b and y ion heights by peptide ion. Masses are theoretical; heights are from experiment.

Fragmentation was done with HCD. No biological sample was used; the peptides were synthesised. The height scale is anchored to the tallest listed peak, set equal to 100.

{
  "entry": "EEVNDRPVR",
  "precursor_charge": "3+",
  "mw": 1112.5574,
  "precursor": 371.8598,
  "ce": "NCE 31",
  "msms": [[175.119,26,"y1"],[186.124,3,"y3 2+"],[259.092,1,"b2"],[264.174,49,"y4 2+"],[274.187,2,"y2"],[321.688,23,"y5 2+"],[371.240,29,"y3"],[378.709,100,"y6 2+"],[428.243,77,"y7 2+"],[492.765,11,"y8 2+"]]
}

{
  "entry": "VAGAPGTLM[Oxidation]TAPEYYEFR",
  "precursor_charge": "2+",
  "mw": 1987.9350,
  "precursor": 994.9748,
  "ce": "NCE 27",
  "msms": [[171.113,2,"b2"],[175.119,2,"y1"],[228.134,14,"b3"],[299.171,8,"b4"],[322.187,5,"y2"],[396.224,1,"b5"],[451.230,3,"y3"],[453.246,1,"b6"],[554.293,2,"b7"],[614.293,3,"y4"],[661.790,1,"y10 2+"],[667.377,3,"b8"],[768.856,1,"y12 2+"],[777.357,3,"y5"],[814.413,9,"b9"],[845.893,100,"y14 2+"],[881.411,5,"y15 2+"],[906.399,1,"y6"],[909.922,2,"y16 2+"],[915.460,1,"b10"],[945.441,1,"y17 2+"],[986.498,7,"b11"],[1003.452,26,"y7"],[1074.489,8,"y8"],[1175.537,9,"y9"],[1212.593,1,"b13"],[1322.572,8,"y10"],[1375.656,1,"b14"],[1435.656,4,"y11"],[1536.704,1,"y12"],[1538.720,1,"b15"],[1593.725,2,"y13"],[1690.778,8,"y14"],[1818.837,1,"y16"]]
}

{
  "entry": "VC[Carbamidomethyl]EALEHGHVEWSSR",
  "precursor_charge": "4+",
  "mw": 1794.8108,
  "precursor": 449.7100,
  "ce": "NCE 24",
  "msms": [[175.119,5,"y1"],[260.106,9,"b2"],[262.151,3,"y2"],[349.183,12,"y3"],[365.509,4,"y9 3+"],[421.193,12,"b11 3+"],[460.186,4,"b4"],[469.897,4,"y12 3+"],[479.230,5,"y8 2+"],[483.219,3,"b12 3+"],[512.911,18,"y13 3+"],[517.230,10,"b9 2+"],[535.262,35,"y4"],[547.760,15,"y9 2+"],[566.255,100,"y14 3+"],[566.764,3,"b10 2+"],[612.281,14,"y10 2+"],[631.285,8,"b11 2+"],[664.305,17,"y5"],[668.823,17,"y11 2+"],[704.342,32,"y12 2+"],[763.373,6,"y6"],[768.863,5,"y13 2+"],[957.454,5,"y8"]]
}

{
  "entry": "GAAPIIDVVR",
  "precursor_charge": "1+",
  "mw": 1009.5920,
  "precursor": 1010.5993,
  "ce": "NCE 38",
  "msms": [[129.066,6,"b2"],[175.119,81,"y1"],[200.103,17,"b3"],[274.187,16,"y2"],[297.156,54,"b4"],[373.256,100,"y3"],[410.240,27,"b5"],[488.283,9,"y4"],[523.324,7,"b6"],[601.367,5,"y5"],[638.351,5,"b7"],[714.451,2,"y6"],[737.419,4,"b8"],[811.504,8,"y7"],[882.541,3,"y8"]]
}

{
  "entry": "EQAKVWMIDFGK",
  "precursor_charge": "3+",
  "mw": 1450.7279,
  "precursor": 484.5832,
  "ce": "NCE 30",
  "msms": [[147.113,15,"y1"],[204.134,36,"y2"],[258.108,4,"b2"],[290.160,7,"y5 2+"],[351.203,75,"y3"],[355.681,2,"y6 2+"],[457.241,1,"b4"],[466.230,90,"y4"],[556.309,4,"b5"],[562.302,11,"y9 2+"],[579.314,100,"y5"],[597.821,16,"y10 2+"],[710.354,65,"y6"],[742.388,3,"b6"],[873.429,2,"b7"],[896.433,27,"y7"],[995.502,15,"y8"]]
}

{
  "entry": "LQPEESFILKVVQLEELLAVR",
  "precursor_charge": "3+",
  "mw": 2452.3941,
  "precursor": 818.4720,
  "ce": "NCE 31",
  "msms": [[175.119,11,"y1"],[242.150,55,"b2"],[274.187,4,"y2"],[345.224,12,"y3"],[458.309,10,"y4"],[571.393,11,"y5"],[698.930,9,"y12 2+"],[700.435,17,"y6"],[755.472,7,"y13 2+"],[812.014,4,"y14 2+"],[829.478,25,"y7"],[885.548,6,"y15 2+"],[929.064,9,"y16 2+"],[942.562,28,"y8"],[993.585,21,"y17 2+"],[1058.107,9,"y18 2+"],[1070.620,31,"y9"],[1106.633,100,"y19 2+"],[1169.689,45,"y10"],[1268.757,40,"y11"],[1383.788,2,"b12"],[1396.852,26,"y12"],[1509.936,21,"y13"],[1623.020,7,"y14"]]
}

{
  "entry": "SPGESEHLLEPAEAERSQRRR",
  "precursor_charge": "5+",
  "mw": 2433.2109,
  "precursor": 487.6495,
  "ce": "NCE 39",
  "msms": [[175.119,100,"y1"],[185.092,17,"b2"],[242.114,3,"b3"],[286.842,5,"y6 3+"],[331.220,3,"y2"],[351.710,2,"y5 2+"],[353.536,14,"y8 3+"],[362.648,3,"b7 2+"],[371.156,8,"b4"],[396.550,1,"y9 3+"],[420.229,2,"y10 3+"],[429.760,7,"y6 2+"],[452.580,79,"y11 3+"],[494.281,3,"y7 2+"],[495.594,12,"y12 3+"],[529.800,6,"y8 2+"],[533.289,24,"y13 3+"],[570.983,16,"y14 3+"],[578.276,2,"b16 3+"],[594.321,5,"y9 2+"],[616.670,8,"y15 3+"],[629.840,7,"y10 2+"],[678.366,30,"y11 2+"],[688.695,2,"y17 3+"],[724.290,2,"b7"],[742.887,7,"y12 2+"],[799.430,9,"y13 2+"],[855.972,4,"y14 2+"]]
}

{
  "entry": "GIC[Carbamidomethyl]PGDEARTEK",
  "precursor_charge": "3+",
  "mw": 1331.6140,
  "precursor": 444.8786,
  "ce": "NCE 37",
  "msms": [[147.113,16,"y1"],[171.113,19,"b2"],[276.155,3,"y2"],[302.674,6,"y5 2+"],[331.143,4,"b3"],[367.196,5,"y6 2+"],[377.203,6,"y3"],[424.709,5,"y7 2+"],[453.220,20,"y8 2+"],[501.746,60,"y9 2+"],[529.240,5,"b10 2+"],[533.304,7,"y4"],[581.761,5,"y10 2+"],[604.341,33,"y5"],[733.384,37,"y6"],[848.411,25,"y7"],[905.432,100,"y8"],[1002.485,12,"y9"]]
}